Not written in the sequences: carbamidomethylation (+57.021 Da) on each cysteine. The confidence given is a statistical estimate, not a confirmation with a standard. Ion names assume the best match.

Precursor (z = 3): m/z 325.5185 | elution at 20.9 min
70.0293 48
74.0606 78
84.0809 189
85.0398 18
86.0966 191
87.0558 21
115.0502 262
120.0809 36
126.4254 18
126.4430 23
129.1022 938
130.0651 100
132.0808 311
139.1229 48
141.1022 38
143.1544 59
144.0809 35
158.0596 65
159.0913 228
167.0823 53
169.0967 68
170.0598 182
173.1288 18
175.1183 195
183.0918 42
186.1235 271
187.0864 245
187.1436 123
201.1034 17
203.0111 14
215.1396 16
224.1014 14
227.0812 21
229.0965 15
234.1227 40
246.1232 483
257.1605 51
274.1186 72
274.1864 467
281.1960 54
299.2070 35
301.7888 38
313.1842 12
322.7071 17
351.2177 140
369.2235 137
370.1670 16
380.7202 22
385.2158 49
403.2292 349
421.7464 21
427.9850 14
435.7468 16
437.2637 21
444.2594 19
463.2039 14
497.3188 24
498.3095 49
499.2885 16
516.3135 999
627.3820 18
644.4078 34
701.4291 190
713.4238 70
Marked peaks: [(175.12, "y1 +R"), (274.19, "y2 +V"), (403.23, "y3 +E"), (516.31, "y4 +L"), (644.41, "y5 +K"), (322.71, "y5++"), (701.43, "y6 +G"), (351.22, "y6++"), (444.26, "y7++ +W"), (274.12, "b2 +SW"), (257.16, "y2-NH3"), (385.22, "y3-H2O"), (499.29, "y4-NH3"), (627.38, "y5-NH3"), (435.75, "y7-NH3++"), (246.12, "a2"), (186.12, "int GK"), (299.21, "int GKL"), (84.08, "Imm-K-NH3"), (86.10, "Imm-L/I"), (159.09, "Imm-W")]
Matches:
- SWGKLEVR, 99%
Chemical formula: C44H71N13O12 | Precursor mass error: -0.9 ppm | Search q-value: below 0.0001 | Taxon: Sordaria macrospora | Precursor neutral mass: 973.534 Da | Order taken from the database: none

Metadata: In terms of species, the sample is from Sordaria macrospora. The sample: strain: R19027 (wild type); genotype: wild type; genome: PRJNA391581; material: mycelium; time: 7 days; medium: BMM liquid medium; method: trypsin digestion, pH 8. The proteins were cleaved with trypsin.